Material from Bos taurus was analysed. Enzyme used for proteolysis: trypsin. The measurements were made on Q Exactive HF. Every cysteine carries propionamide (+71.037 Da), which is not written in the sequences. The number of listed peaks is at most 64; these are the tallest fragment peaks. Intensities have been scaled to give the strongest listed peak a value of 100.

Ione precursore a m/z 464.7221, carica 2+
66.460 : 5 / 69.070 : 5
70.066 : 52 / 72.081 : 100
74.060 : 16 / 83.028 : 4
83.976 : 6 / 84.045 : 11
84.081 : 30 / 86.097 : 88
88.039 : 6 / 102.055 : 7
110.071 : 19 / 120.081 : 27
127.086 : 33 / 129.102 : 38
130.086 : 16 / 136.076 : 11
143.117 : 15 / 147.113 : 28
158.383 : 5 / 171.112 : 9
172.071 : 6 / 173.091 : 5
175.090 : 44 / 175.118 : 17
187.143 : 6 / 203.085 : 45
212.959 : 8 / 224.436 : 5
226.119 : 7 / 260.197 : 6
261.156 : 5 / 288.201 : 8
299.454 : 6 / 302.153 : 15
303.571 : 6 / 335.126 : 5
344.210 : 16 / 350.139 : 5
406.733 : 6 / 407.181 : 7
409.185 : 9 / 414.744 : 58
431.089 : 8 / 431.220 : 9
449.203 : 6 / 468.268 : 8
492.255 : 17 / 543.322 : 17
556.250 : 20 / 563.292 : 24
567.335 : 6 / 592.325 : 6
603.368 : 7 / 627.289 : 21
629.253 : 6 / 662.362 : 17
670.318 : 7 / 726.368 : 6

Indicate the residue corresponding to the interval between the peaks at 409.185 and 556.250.
Observed 147.065, residue mass 147.068, matched to phenylalanine (F).

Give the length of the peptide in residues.
Length: 8 residues.

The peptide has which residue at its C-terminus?
Arginine (R)

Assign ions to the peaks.
72.08 [V immonium] | 120.08 [F immonium] | 175.09 [a2] | 175.12 [y1] | 203.09 [b2] | 302.15 [b3] | 409.19 [y3] | 492.26 [y4-CH4SO] | 556.25 [y4] | 563.29 [y5-CH4SO] | 627.29 [y5] | 662.36 [y6-CH4SO] | 726.37 [y6]

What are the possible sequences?
AMVAFSM(+15.99)R, 0.98

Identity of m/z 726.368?
At m/z 726.368: y6, corresponding to the last 6 residues (VAFSMR), charge 1+.

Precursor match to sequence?
The calculated m/z equals 464.7226; accordingly, the error equals -1.1 ppm.